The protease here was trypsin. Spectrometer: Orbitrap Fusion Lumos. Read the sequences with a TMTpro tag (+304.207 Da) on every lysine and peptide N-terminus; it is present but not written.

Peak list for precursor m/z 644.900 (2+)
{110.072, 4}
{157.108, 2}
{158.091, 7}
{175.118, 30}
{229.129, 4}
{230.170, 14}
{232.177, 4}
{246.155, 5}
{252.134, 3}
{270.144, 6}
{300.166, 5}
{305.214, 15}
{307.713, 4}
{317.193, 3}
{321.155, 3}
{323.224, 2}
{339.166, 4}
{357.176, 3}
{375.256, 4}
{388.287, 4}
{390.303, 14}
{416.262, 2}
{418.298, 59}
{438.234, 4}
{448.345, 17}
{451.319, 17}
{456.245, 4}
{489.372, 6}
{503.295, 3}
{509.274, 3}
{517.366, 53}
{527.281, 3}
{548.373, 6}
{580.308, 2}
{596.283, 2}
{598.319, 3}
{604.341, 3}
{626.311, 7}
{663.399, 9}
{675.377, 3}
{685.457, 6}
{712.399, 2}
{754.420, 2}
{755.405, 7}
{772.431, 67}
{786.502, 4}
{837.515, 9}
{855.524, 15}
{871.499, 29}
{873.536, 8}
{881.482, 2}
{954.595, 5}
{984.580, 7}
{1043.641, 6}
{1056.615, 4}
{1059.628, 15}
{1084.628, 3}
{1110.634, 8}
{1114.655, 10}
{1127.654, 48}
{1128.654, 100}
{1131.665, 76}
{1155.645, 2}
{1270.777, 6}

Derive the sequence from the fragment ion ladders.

Taking the precursor at m/z 644.900 with its charge of 2+, we get a neutral mass of 1287.785 Da.

Reading the y ions from the C-terminus, with water plus a proton (19.018) as the start:
y1 175.118: +156.100 = R
y2 246.155: +71.037 = A
y3 317.193: +71.038 = A
y4 416.262: +99.069 = V
y5 503.295: +87.033 = S
y6 604.341: +101.046 = T
y7 675.377: +71.036 = A
y8 772.431: +97.054 = P
y9 871.499: +99.068 = V
What remains between the final y ion and the whole peptide (MH+)? 417.29 = L/I with the terminal +304.21

Start at 1.007 (a proton) and follow the b series from the N-terminus:
b1 418.298: +417.291 = L/I with the terminal +304.21
b2 517.366: +99.068 = V
b4 685.457: +168.091 = a gap, perhaps A + P
b5 786.502: +101.045 = T
b6 873.536: +87.034 = S
b8 1043.641: +170.105 = a gap, perhaps A + V, or G + L/I
What remains between the final b ion and the whole peptide (MH+, less water)? 227.14 = a gap, perhaps A + R, or L/I + N, or Q + V

For the matched peptide, LVPATSVAAR, the calculated mass is 1287.784 Da. The masses do not tell L from I, so that choice is not read from the ladders.

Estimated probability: 99%
Ions assigned: 157.108 y(1)-18; 158.091 y(1)-17; 175.118 y(1); 229.129 y(2)-17; 246.155 y(2); 252.134 int(PAT-18); 270.144 int(PAT); 300.166 y(3)-17; 305.214 tag ion; 317.193 y(3); 357.176 int(PATS); 390.303 a(1); 416.262 y(4); 418.298 b(1); 456.245 int(PATSV); 489.372 a(2); 503.295 y(5); 517.366 b(2); 527.281 int(PATSVA); 604.341 y(6); 675.377 y(7); 685.457 b(4); 754.420 y(8)-18; 755.405 y(8)-17; 772.431 y(8); 786.502 b(5); 855.524 b(6)-18; 871.499 y(9); 873.536 b(6); 954.595 b(7)-18; 1043.641 b(8)